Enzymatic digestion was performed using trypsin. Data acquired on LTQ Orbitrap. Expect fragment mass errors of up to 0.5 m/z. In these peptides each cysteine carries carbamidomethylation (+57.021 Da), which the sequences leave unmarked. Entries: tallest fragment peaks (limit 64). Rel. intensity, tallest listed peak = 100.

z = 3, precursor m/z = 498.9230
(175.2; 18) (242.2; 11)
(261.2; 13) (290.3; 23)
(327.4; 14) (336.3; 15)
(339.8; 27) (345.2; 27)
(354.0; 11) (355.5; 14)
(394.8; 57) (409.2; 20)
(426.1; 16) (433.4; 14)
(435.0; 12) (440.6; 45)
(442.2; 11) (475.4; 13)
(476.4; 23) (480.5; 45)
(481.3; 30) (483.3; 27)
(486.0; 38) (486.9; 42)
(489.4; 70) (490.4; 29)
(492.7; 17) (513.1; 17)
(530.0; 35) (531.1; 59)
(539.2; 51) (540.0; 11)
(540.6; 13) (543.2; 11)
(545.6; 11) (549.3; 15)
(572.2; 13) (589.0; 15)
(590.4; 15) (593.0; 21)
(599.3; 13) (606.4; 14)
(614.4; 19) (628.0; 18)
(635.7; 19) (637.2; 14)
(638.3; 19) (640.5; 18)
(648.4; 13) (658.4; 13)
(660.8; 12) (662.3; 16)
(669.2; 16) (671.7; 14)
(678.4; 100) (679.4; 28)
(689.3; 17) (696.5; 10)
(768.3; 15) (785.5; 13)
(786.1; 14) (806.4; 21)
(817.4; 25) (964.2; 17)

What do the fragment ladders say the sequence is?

The precursor ion at m/z 498.9230 carries charge 3+, so its neutral mass is 1493.747 Da.

Reading the y ions from the C-terminus, with water plus a proton (19.018) as the start:
y1 175.2: +156.2 = R
y2 290.3: +115.1 = D
y 678.4: +388.1 = a gap (residues unknown)
y 806.4: +128.0 = K/Q
Remaining mass between the last y ion and MH+: 688.4 = a gap (residues unknown)

b-ion ladder, read starting at the N-terminus, from a single proton (1.007):
b2 242.2: +241.2 = a gap (could be K/Q + L/I, in either order)
b 590.4: +348.2 = a gap (residues unknown)
b 689.3: +98.9 = V
b 817.4: +128.1 = K/Q

Partial sequence: (241.2 Da)(348.2 Da)V(K/Q)(388.1 Da)DR.

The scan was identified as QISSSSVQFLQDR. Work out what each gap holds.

- QI: calculated 241.143, observed 241.2
- SSSS: calculated 348.128, observed 348.2
- FLQ: calculated 388.211, observed 388.1
Calculated mass 1493.747 Da; observed 1493.747 Da.

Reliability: 99%
Ions assigned:
  175.2 y1
  242.2 b2
  290.3 y2
  336.3 b7-H2O^2
  339.8 y5^2
  345.2 b7^2
  394.8 y6-H2O^2
  409.2 b8^2
  539.2 b10^2
  540.6 y9^2
  590.4 b6
  660.8 b12^2
  678.4 y5
  679.4 y5 M+1
  689.3 b7
  806.4 y6
  817.4 b8